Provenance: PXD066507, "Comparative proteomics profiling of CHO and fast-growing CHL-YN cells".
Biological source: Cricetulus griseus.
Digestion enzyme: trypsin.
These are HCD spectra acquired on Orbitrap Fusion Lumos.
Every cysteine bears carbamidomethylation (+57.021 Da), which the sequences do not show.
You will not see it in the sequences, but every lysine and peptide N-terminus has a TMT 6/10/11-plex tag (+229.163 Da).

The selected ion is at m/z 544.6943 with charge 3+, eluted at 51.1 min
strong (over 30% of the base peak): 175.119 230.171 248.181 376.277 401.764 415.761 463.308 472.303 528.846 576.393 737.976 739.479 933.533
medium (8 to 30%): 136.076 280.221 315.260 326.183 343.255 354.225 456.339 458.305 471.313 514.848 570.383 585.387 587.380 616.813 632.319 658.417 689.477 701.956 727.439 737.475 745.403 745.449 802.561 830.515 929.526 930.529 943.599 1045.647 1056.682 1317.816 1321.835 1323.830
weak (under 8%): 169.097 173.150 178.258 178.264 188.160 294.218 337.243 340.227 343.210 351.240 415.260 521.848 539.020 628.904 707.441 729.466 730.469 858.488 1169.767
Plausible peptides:
1. KNELLLSK | secure
Source protein: Coiled-coil domain-containing protein 93 (Ccdc93, G3H5F2) | Species: Cricetulus griseus | Measured neutral mass: 1631.061 Da
Fragment annotation:
230.171: tag ion
294.218: b1++
351.240: b2++
376.277: y1
415.761: b3++
463.308: y2
472.303: b4++
528.846: b5++
539.020: parent-NH3+++
576.393: y3
585.387: b6++
628.904: b7++
689.477: y4
802.561: y5
830.515: b3
943.599: b4
1045.647: y7
1056.682: b5
1169.767: b6
Probably co-isolated: LLMASPAR (2+), giving y1 175.119, y3 343.210, b2 456.339, b3 587.380, y6 632.319, b4 658.417, y7 745.403, b5 745.449